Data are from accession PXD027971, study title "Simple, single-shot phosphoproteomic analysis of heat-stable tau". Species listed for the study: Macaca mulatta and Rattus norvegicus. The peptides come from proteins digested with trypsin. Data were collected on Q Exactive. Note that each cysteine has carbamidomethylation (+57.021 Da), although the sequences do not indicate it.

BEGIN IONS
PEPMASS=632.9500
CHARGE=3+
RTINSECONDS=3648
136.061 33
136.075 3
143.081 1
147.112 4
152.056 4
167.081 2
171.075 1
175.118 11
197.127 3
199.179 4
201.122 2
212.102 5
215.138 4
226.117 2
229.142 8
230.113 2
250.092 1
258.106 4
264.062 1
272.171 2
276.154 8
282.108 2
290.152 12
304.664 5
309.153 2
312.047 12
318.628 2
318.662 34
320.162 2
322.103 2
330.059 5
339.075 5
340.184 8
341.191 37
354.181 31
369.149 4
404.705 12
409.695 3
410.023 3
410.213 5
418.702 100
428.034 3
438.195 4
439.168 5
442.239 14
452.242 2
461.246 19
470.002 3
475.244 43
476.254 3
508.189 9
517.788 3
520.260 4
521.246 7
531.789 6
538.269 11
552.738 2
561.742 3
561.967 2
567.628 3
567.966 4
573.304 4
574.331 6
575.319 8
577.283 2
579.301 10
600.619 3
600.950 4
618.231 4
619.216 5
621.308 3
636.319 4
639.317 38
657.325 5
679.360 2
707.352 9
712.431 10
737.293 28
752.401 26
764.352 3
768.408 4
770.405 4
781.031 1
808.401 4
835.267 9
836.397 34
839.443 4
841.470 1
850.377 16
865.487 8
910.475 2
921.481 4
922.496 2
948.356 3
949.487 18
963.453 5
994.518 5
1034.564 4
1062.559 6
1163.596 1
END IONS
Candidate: ARVDHGAEIITQS[Phospho]PS[Phospho]R
Est. probability: 98%
Modified residues: phosphorylation on S13 and phosphorylation on S15
Calculated mass: 1895.8292 Da
Mass error: -0.5 ppm
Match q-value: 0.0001
From protein: Microtubule-associated protein 2 (Map2, P15146)
Measured neutral mass: 1895.828 Da
Assigned peaks: y1 (175.118), internal IT-H2O (197.127), internal TQ-H2O (212.102), internal IT (215.138), internal TQ (230.113), internal GAE (258.106), b5++ (290.152), y5-H3PO4++ (318.628), b6++ (318.662), y3-H3PO4 (341.191), b7++ (354.181), y6-H3PO4++ (369.149), b8-H2O++ (409.695), b8++ (418.702), y3 (439.168), b4 (442.239), b9++ (475.244), y4-H3PO4 (508.189), b10++ (531.789), b11-H2O++ (573.304), b5 (579.301), b6 (636.319), a7 (679.360), b7 (707.352), y6-H3PO4 (737.293), a8 (808.401), y6 (835.267), b8 (836.397), y7-H3PO4 (850.377), a9 (921.481), y7 (948.356), b9 (949.487), y8-H3PO4 (963.453), a10 (1034.564), b10 (1062.559)